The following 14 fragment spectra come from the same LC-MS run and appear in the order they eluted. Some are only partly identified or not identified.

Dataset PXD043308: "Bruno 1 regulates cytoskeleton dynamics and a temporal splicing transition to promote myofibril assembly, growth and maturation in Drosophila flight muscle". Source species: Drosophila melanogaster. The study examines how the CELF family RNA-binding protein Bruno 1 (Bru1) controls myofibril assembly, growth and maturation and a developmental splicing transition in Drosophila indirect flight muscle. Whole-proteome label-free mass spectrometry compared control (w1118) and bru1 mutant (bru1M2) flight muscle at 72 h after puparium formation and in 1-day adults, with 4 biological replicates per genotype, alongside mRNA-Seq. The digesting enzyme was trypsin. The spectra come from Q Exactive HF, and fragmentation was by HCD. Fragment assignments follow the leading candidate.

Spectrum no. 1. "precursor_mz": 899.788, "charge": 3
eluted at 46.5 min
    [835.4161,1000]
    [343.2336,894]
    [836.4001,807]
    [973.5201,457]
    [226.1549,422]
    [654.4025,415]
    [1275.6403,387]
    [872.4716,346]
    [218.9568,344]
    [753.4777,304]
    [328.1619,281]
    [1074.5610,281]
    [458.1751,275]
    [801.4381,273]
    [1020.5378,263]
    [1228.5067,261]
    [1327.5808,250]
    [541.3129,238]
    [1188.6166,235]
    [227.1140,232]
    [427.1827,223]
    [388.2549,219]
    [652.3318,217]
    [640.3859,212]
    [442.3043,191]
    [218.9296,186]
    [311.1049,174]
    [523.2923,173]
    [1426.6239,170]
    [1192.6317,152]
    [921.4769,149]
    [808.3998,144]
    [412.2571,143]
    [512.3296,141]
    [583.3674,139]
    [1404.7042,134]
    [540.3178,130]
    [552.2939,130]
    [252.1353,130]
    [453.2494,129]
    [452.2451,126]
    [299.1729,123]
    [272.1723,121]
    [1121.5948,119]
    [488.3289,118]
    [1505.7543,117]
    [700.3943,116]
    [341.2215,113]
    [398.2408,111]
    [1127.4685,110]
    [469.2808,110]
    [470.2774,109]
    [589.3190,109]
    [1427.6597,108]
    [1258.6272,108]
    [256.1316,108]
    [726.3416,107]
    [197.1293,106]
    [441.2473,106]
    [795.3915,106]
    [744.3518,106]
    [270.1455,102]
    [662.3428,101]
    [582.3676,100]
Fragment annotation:
mz,ion
343.23,y3
442.30,y4
700.39,y6
801.44,y7
872.47,y8
973.52,y9
1074.56,y10
1188.62,y11
1275.64,y12
1404.70,y13
1505.75,y14
226.15,b2
523.29,b5
652.33,b6
921.48,b9
1020.54,b10
1121.59,b11
1192.63,b12
1258.63,y12-NH3
744.35,y14-H2O++
552.29,b11-H2O++
252.14,internal PAT-H2O
270.15,internal PAT
427.18,internal PAEE
Plausible peptides:
- PKPAEEPATVTATESNTTATEEVPVK (99%)
Calculated monoisotopic mass: 2696.3392 Da
Bonds covered: 17 of 25
From protein: A-kinase anchor protein 200 (Akap200, Q9VLL3)
Observed mass: 2696.342 Da

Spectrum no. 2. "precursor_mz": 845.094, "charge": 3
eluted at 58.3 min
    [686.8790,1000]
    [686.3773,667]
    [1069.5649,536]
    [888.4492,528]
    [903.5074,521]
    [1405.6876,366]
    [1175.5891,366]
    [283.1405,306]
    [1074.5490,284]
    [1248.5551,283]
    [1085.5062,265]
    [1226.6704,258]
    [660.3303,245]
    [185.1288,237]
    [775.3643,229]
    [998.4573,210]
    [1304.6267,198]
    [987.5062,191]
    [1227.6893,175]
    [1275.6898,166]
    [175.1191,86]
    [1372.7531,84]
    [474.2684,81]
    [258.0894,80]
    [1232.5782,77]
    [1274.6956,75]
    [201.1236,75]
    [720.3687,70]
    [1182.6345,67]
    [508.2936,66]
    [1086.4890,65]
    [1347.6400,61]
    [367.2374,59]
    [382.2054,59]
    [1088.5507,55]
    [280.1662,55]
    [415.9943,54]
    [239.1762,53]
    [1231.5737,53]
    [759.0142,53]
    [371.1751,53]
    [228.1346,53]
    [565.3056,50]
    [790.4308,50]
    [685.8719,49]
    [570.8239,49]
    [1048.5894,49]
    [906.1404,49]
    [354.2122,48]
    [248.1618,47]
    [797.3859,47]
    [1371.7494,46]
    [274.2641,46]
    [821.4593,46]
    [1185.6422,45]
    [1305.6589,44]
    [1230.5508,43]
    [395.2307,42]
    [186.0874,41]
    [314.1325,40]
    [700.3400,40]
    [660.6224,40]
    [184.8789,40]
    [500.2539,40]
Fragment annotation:
mz,ion
248.16,y2
395.23,y3
797.39,y6
998.46,y9
1085.51,y10
1248.56,y11
1347.64,y12
508.29,b5
565.31,b6
903.51,b9
1185.64,b12
1230.55,y11-H2O
Plausible peptides:
- IGTHVGPLQPGQVYSGGSC(+57.02)ELFTK via the M+1 peak (90%)
Calculated monoisotopic mass: 2531.2479 Da
Bonds covered: 10 of 23
Observed mass: 2532.260 Da (M+1 peak)

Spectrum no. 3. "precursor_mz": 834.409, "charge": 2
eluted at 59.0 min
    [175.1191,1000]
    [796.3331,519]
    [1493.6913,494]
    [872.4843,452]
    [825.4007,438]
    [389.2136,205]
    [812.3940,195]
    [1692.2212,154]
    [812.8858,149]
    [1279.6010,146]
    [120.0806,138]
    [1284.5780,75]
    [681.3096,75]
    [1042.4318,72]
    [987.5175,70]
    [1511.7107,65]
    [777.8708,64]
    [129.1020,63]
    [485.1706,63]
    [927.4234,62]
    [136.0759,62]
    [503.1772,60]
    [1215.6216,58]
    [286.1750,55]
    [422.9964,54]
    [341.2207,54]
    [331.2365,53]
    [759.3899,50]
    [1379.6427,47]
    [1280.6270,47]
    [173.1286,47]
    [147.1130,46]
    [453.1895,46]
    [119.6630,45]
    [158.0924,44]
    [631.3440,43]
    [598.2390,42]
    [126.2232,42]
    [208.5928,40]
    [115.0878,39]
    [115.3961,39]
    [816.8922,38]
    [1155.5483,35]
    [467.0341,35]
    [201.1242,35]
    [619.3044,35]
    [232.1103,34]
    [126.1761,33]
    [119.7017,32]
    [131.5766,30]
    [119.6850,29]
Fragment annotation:
mz,ion
175.12,y1
389.21,y3
631.34,y5
759.39,y6
872.48,y7
987.52,y8
1215.62,y10
777.87,y13++
201.12,b2
453.19,b4
681.31,b6
796.33,b7
1279.60,b11
1493.69,b13
158.09,y1-NH3
173.13,a2
825.40,precursor-H2O++
Plausible peptides:
- LSTEVEDLQLEVDR + a sodium ion in place of a proton (+21.982 Da) (site open) (90%)
Observed mass: 1666.803 Da

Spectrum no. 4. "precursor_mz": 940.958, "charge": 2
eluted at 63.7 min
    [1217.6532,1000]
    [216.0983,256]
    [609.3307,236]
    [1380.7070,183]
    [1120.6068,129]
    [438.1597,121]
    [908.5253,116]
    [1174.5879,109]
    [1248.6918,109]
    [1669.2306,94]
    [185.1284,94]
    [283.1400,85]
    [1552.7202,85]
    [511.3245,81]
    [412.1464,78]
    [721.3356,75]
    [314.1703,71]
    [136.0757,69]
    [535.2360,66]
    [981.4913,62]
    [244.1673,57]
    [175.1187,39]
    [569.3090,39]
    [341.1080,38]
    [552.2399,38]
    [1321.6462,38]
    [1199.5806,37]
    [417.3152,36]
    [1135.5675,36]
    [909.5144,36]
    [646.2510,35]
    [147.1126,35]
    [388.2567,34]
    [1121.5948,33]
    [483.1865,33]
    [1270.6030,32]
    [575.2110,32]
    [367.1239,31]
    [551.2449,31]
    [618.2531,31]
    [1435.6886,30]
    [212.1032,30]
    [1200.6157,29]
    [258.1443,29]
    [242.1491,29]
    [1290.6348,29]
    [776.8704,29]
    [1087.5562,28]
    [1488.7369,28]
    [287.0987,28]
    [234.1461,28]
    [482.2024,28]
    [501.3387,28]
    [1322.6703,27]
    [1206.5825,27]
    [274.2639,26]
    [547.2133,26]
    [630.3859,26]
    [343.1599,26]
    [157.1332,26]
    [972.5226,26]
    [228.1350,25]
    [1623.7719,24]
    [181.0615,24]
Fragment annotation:
mz,ion
147.11,y1
388.26,y3
501.34,y4
630.39,y5
972.52,y8
1087.56,y9
1174.59,y10
1321.65,y11
1435.69,y12
185.13,b2
314.17,b3
258.14,y2-NH3
157.13,a2
Plausible peptides:
- LAEMNFSDDQVELLQK via the M+1 peak (85%)
Calculated monoisotopic mass: 1878.9033 Da
Bonds covered: 11 of 15
From protein: SET and MYND domain containing, arthropod-specific, member 6 (SmydA-6, A1ZAP0)
Observed mass: 1879.901 Da (M+1 peak)

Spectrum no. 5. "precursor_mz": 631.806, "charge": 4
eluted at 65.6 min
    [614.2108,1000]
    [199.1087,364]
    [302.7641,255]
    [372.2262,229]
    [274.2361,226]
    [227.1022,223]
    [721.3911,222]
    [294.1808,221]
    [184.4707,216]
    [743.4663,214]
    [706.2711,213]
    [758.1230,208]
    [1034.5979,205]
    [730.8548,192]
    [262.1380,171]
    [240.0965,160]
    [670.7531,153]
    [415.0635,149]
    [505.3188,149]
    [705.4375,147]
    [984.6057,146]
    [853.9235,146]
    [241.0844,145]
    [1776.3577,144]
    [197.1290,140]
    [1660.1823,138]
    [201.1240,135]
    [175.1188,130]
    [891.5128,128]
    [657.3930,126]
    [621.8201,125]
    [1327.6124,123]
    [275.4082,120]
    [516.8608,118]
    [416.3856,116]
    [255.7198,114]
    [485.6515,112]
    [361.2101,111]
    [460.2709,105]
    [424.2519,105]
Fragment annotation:
mz,ion
262.14,y2
361.21,y3
460.27,y4
743.47,y7
984.61,y10
614.21,b10++
670.75,b11++
706.27,b12++
Plausible peptides:
- HC(+57.02)HEESSNMDLAQGALLGLVVDK via the M+1 peak (90%)
Calculated monoisotopic mass: 2522.1894 Da
Bonds covered: 8 of 22
From protein: Eukaryotic translation initiation factor 3 subunit H (eIF3h, Q9U9Q4)
Observed mass: 2523.195 Da (M+1 peak)

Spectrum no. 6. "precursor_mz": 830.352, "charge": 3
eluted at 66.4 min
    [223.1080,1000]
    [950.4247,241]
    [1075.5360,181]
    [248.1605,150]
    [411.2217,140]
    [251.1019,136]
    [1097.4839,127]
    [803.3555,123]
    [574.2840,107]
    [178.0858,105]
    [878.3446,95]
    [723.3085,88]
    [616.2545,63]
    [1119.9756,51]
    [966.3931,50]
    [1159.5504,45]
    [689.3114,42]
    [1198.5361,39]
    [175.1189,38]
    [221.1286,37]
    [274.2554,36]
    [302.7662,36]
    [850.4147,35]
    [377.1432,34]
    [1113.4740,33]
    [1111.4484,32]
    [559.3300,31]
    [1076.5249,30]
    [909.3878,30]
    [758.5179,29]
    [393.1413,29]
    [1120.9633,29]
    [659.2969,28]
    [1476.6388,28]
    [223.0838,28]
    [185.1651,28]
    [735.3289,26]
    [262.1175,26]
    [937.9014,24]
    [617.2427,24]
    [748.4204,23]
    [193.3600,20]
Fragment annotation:
mz,ion
248.16,y2
411.22,y3
574.28,y4
689.31,y5
803.36,y6
950.42,y7
1097.48,y8
1198.54,y9
1476.64,y11
909.39,y13++
937.90,y14++
1119.98,y17++
251.10,b2
1111.45,y17-NH3++
223.11,a2
262.12,internal FN
377.14,internal FND
393.14,internal NDY
Plausible peptides:
- SYSNYGH(+57.02)FDYTFFNDYYTK (70%)
Observed mass: 2488.034 Da

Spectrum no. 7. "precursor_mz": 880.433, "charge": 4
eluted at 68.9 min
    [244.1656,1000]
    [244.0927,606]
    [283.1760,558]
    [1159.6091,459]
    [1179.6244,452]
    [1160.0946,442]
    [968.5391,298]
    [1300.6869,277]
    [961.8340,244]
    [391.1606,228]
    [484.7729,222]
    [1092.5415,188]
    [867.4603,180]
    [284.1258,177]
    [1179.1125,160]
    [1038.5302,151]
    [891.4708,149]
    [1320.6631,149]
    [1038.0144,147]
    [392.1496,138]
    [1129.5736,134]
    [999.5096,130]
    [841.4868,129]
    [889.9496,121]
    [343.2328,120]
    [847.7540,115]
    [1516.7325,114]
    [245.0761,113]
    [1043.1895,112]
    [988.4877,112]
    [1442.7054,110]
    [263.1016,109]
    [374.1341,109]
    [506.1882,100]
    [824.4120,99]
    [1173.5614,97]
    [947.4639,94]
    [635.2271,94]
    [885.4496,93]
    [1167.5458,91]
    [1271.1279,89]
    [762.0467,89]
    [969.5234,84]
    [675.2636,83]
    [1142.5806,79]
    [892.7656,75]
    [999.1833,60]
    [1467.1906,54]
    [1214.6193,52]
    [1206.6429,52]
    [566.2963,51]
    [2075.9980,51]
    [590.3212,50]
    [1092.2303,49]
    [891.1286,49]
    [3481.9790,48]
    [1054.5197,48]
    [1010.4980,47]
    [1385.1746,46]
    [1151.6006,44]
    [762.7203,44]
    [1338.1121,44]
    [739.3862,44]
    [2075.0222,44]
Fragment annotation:
mz,ion
244.17,y2
343.23,y3
841.49,y7
1206.64,y10
739.39,y12++
889.95,y14++
947.46,y15++
1054.52,y17++
1159.61,y19++
1300.69,y22++
867.46,y22+++
891.13,y23+++
961.83,y25+++
1043.19,y27+++
1092.23,y28+++
244.09,b2
391.16,b3
506.19,b4
635.23,b5
1214.62,y20-H2O++
374.13,b3-NH3
245.08,internal DE
263.10,internal FD
283.18,internal PGK
284.13,internal PDA
566.30,internal PDAPGK
891.47,y23+++ M+1
Plausible peptides:
- NEFDEPDAPGKPIITDWDRDHIDLQWAVPK via the M+1 peak (99%)
Calculated monoisotopic mass: 3516.6950 Da
Bonds covered: 15 of 29
From protein: Bent, isoform F (bt, D1YSG0)
Observed mass: 3517.703 Da (M+1 peak)

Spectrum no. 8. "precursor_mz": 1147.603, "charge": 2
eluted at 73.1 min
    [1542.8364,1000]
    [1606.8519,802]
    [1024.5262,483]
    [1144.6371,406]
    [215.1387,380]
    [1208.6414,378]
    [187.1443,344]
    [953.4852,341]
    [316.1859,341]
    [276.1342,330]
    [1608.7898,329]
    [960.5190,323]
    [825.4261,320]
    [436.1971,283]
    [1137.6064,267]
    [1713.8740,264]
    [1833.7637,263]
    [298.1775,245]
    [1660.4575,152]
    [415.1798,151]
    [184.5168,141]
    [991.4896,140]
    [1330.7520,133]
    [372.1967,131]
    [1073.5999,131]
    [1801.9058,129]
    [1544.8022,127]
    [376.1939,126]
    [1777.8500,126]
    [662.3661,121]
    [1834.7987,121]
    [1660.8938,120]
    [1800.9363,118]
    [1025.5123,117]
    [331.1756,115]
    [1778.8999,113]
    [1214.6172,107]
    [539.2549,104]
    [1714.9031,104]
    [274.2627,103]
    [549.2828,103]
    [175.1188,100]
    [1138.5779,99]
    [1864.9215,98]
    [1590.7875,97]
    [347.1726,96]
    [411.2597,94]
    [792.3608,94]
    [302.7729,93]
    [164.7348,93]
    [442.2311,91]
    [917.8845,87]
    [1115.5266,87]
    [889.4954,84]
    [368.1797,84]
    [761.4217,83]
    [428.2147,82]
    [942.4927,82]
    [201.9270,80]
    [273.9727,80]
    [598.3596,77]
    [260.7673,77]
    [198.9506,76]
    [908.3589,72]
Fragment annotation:
mz,ion
175.12,y1
436.20,y3
549.28,y4
662.37,y5
825.43,y6
953.49,y7
1024.53,y8
1137.61,y9
1208.64,y10
1864.92,y17
215.14,b2
316.19,b3
372.20,y3-CH4SO
960.52,y8-CH4SO
1330.75,y12-CH4SO
1542.84,y14-CH4SO
298.18,b3-H2O
411.26,b4-H2O
187.14,a2
1138.58,precursor-NH3++
Plausible peptides:
- TITISGNPDSVALAQYLINM(+15.99)R via the M+1 peak (99%)
Calculated monoisotopic mass: 2292.1784 Da
Bonds covered: 12 of 20
From protein: Mushroom-body expressed, isoform H (mub, M9NGB9)
Observed mass: 2293.191 Da (M+1 peak)

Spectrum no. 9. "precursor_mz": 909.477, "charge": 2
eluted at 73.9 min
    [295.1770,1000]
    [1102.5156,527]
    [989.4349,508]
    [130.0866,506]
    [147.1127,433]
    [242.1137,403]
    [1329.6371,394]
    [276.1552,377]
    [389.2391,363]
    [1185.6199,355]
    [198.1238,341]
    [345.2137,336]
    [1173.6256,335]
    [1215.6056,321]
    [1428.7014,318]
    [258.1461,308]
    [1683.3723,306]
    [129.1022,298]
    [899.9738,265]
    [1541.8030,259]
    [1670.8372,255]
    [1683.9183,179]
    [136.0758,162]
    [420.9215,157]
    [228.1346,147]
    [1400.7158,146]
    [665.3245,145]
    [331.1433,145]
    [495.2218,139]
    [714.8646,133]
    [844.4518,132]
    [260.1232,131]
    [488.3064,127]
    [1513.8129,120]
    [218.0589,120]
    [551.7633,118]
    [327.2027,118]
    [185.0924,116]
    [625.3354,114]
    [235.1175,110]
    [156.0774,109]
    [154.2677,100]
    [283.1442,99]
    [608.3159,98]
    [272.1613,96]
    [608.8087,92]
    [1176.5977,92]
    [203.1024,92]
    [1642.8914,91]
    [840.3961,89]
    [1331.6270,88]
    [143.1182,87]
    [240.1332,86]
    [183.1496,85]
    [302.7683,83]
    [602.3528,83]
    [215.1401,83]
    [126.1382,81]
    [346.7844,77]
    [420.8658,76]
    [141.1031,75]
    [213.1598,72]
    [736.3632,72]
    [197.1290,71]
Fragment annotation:
mz,ion
147.11,y1
276.16,y2
389.24,y3
488.31,y4
602.35,y5
844.45,y14++
989.43,b8
495.22,b8++
1102.52,b9
551.76,b9++
1215.61,b10
608.32,b10++
1329.64,b11
665.32,b11++
1428.70,b12
714.86,b12++
1541.80,b13
1670.84,b14
129.10,y1-H2O
130.09,y1-NH3
258.15,y2-H2O
1400.72,y12-H2O
215.14,a2
1513.81,a13
899.97,precursor-H2O++
213.16,internal VL
228.13,internal LN
327.20,internal LNV
Plausible peptides:
- ELRDIC(+57.02)SDILNVLEK via the M+1 peak (99%)
Calculated monoisotopic mass: 1815.9400 Da
Bonds covered: 8 of 14
Observed mass: 1816.939 Da (M+1 peak)

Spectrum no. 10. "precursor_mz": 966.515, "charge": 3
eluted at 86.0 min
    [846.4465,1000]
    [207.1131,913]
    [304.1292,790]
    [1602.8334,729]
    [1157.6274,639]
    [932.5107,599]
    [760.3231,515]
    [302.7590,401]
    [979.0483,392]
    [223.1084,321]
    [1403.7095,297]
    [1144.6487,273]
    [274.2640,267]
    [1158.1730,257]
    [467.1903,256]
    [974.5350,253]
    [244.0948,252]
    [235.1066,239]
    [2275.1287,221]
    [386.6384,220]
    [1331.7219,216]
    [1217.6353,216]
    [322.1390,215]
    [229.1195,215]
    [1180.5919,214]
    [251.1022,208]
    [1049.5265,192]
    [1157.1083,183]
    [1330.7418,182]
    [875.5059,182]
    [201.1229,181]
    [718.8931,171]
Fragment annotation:
mz,ion
846.45,y7
974.54,y8
1144.65,y10
1602.83,y14
979.05,y17++
1157.11,y20++
1331.72,y23++
235.11,b2
322.14,b3
304.13,b3-H2O
467.19,b4-H2O
207.11,a2
201.12,internal LS
223.11,internal SY-CO
251.10,internal SY
Plausible peptides:
- SFSYVNEIIQLSLEEGLKPNEAFLR via the M+1 peak (85%)
Calculated monoisotopic mass: 2895.5018 Da
Bonds covered: 8 of 24
From protein: RE45108p (Dmel\CG4611, Q9VRJ7)
Observed mass: 2896.523 Da (M+1 peak)

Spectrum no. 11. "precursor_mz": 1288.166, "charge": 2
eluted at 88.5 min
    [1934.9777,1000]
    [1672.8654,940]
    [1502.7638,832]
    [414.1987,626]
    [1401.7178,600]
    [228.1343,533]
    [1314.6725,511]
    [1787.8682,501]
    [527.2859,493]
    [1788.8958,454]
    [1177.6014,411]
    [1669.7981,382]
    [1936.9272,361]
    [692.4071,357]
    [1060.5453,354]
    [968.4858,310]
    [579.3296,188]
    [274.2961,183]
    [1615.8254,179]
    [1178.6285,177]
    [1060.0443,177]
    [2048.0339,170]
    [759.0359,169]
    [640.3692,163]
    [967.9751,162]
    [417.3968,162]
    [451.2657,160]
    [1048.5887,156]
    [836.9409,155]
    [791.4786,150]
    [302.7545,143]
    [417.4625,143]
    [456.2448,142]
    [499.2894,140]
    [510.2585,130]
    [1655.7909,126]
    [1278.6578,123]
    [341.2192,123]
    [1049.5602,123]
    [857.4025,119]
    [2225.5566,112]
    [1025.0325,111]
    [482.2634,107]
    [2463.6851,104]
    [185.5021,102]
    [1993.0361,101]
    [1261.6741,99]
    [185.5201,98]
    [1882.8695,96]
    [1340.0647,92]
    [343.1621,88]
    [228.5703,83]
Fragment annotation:
mz,ion
451.27,y3
579.33,y4
692.41,y5
791.48,y6
1048.59,y8
1177.60,y9
1314.67,y10
1401.72,y11
1502.76,y12
1615.83,y13
1672.87,y14
836.94,y14++
1787.87,y15
1934.98,y16
967.98,y16++
2048.03,y17
1060.04,y18++
228.13,b2
341.22,b3
456.24,b4
527.29,b5
640.37,b6
510.26,b5-NH3
499.29,a5
1278.66,precursor-H2O++
343.16,internal NLD
414.20,internal NLDA
1060.55,y18++ M+1
Plausible peptides:
- INLDAIFDGLTSHEQEVLQYLR via the M+1 peak (99%)
Calculated monoisotopic mass: 2573.3126 Da
Bonds covered: 17 of 21
Observed mass: 2574.317 Da (M+1 peak)

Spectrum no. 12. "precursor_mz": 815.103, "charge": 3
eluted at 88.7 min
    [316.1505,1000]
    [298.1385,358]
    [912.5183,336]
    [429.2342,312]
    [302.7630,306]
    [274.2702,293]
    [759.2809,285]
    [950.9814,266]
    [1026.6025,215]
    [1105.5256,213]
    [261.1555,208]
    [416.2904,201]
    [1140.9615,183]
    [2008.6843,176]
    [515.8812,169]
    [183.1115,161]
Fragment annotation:
mz,ion
261.16,y2
950.98,y17++
316.15,b3
429.23,b4
183.11,b2-H2O
298.14,b3-H2O
Plausible peptides:
- LSDLILFDSLVAHMQAVAWANK via the M+1 peak (60%)
Observed mass: 2442.287 Da (M+1 peak)

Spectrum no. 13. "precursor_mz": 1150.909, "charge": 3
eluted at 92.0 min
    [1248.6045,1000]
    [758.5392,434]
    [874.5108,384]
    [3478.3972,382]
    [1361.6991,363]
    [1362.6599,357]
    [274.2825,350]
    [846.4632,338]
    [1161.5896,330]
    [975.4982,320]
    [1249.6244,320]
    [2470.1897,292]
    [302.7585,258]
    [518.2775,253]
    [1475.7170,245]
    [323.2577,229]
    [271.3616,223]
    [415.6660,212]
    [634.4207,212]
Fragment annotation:
mz,ion
518.28,y4
846.46,y7
975.50,y8
1161.59,y9
1248.60,y10
1361.70,y11
Plausible peptides:
- AYLESAQDLIQDLGGNAESIISWESLQEELK via the M+1 peak (55%)
Observed mass: 3449.705 Da (M+1 peak)

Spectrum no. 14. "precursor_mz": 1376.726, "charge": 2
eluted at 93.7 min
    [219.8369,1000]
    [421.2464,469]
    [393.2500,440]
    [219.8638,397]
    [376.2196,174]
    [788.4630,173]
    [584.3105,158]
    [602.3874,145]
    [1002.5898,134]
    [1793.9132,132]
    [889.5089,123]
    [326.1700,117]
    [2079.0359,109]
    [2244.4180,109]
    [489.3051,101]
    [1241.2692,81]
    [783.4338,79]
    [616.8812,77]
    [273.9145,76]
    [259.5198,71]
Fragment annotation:
mz,ion
376.22,y3
489.31,y4
602.39,y5
788.46,y6
889.51,y7
1002.59,y8
1793.91,y14
2079.04,y17
326.17,b3
421.25,b4-H2O
584.31,b5-H2O
Plausible peptides:
- EPVIYAGDLYEEEQILTWLITQK via the M+1 peak (90%)
Calculated monoisotopic mass: 2750.4055 Da
Bonds covered: 9 of 22
From protein: Hulk, isoform F (hlk, E1JGY6)
Observed mass: 2751.437 Da (M+1 peak)